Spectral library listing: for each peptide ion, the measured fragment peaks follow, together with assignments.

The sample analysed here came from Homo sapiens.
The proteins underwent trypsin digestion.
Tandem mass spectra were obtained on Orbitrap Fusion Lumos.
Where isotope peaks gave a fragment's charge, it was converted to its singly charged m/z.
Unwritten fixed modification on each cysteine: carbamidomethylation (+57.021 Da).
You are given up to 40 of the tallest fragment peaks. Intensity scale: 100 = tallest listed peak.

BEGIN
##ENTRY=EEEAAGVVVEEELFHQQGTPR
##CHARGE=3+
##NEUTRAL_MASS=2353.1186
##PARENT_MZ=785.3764
# m/z	Rel. Int.	annotation
110.071	2	Imm-H
120.081	3	Imm-F
178.244	2
201.124	8	int(VE-CO)
229.119	13	int(VE)
241.083	4	b(2)-H2O
255.146	3	y(2)-NH3
259.094	7	b(2)
272.173	10	y(2)
358.163	7	int(VEE)
370.127	3	b(3)-H2O
372.178	2	int(EEL)
388.138	5	b(3)
430.242	9	y(4)
459.207	2
487.206	12	int(VEEE)
501.226	3
558.302	12	y(5)
572.296	3
598.295	2	y(10)-NH3++
600.292	5
606.810	2	y(10)++
669.338	3	y(6)-NH3
686.362	29	y(6)
726.855	3	y(12)-H2O++
806.394	2	y(7)-NH3
823.421	64	y(7)
856.420	4
884.417	7
970.490	54	y(8)
1012.478	5
1083.573	22	y(9)
1212.618	10	y(10)
1298.608	2
1323.649	6	y(11)-H2O
1341.661	27	y(11)
1470.707	14	y(12)
1533.732	3
1551.753	13	y(13)-H2O
1569.778	100	y(13)
END
Estimated confidence: very strong